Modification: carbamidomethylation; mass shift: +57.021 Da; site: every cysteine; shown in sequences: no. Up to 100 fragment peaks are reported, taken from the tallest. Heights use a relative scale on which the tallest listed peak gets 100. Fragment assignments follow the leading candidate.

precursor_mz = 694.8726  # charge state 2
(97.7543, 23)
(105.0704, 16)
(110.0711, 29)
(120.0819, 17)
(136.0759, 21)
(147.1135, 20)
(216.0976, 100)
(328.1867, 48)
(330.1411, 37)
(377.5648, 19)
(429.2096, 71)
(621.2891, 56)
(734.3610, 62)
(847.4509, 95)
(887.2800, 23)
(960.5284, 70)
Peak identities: 147.1135 -> y1; 621.2891 -> y6; 734.3610 -> y7; 847.4509 -> y8; 960.5284 -> y9; 216.0976 -> b2; 330.1411 -> b3; 429.2096 -> b4
Best candidate: NTNVIILSSNGEK
Conf.: confident
Source protein: Protein involved in gliding motility SprC (SAMN05444388_108160, A0A1M5RIS8); Residues: 427-439; Protein's organism: Flavobacterium johnsoniae; Neutral mass: 1387.731 Da; Order not shown by the fragments: N1-T2, S8-E12

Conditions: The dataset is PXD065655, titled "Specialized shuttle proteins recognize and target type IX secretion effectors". Sample origin: Flavobacterium johnsoniae. Conditions of this sample: strain: CJ1827 (streptomycin-resistant derivative of ATCC 17061); material: cell lysate; medium: Casitone Yeast Extract (CYE); extract: anti-GFP co-immunoprecipitation after DSSO cross-linking. For digestion, trypsin was used. These spectra were measured on Q Exactive Plus. Fragments with a clear isotope pattern were recalculated as singly charged ions.